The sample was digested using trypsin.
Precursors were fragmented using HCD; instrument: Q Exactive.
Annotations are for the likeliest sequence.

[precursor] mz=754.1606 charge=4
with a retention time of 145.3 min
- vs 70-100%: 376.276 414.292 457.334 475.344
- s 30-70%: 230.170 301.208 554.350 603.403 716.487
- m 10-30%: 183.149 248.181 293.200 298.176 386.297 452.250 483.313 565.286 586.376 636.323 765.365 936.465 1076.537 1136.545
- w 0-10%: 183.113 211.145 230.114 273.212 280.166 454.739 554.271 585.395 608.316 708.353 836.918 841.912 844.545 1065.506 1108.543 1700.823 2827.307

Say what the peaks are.
- 376.28: y1 +K(tmt)
- 475.34: y2 +V
- 603.40: y3 +Q
- 716.49: y4 +I
- 844.55: y5 +Q
- 301.21: b1 +(tmt)-A
- 414.29: b2 +L
- 565.29: b3 +C(triox)
- 636.32: b4 +A
- 765.37: b5 +E
- 554.27: b8^2+ +ADR
- 1700.82: b13
- 457.33: y2-18
- 585.40: y3-18
- 586.38: y3-17
- 841.91: b13-18^2+
- 1076.54: b18-18^2+
- 273.21: a1
- 386.30: a2
- 183.15: internal PL-28
- 211.15: internal PL
- 230.11: internal TQ
- 280.17: internal PLS-18
- 298.18: internal PLS
- 230.17: whole tag

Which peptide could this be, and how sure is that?
1. (tmt)-ALC(triox)AEADRLQQSHPLSATQIQVK(tmt): fairly high